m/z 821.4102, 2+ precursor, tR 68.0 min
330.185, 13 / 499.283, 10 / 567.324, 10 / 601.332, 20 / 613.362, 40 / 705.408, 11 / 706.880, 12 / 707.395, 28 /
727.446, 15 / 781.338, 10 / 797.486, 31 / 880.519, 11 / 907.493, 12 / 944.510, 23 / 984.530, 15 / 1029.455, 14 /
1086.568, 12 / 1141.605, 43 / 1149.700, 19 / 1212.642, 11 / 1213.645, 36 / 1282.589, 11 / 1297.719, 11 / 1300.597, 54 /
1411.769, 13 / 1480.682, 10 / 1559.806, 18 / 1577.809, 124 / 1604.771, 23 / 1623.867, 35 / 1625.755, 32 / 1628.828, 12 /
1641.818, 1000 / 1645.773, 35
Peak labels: 499.28 is y4-NH3, 601.33 is y10 2+, 613.36 is y5, 781.34 is b7-CH4SO, 797.49 is y7, 880.52 is y8-CH4SO, 944.51 is y8, 1029.46 is b9, 1641.82 is p
Matches:
#1 (pyro)-QAEEEKM(ox)ALPELVR - 90%
Chemical formula: C70H116N18O25S; Monoisotopic mass: 1640.8080 Da; Mass error: -1.3 ppm; Explained intensity: 65%; Bond coverage: 4 of 13; From protein: Ubiquitin carboxyl-terminal hydrolase 5 (USP5, P45974); Location: 511-524; Organism: Homo sapiens; Neutral mass: 1640.806 Da; Order not fixed by the main ion series: Q1-E4, E5-K6, A8-L9, P10-R14

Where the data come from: The sample originates from Homo sapiens. Digestion: trypsin. Instrument for these spectra: timsTOF Pro 2.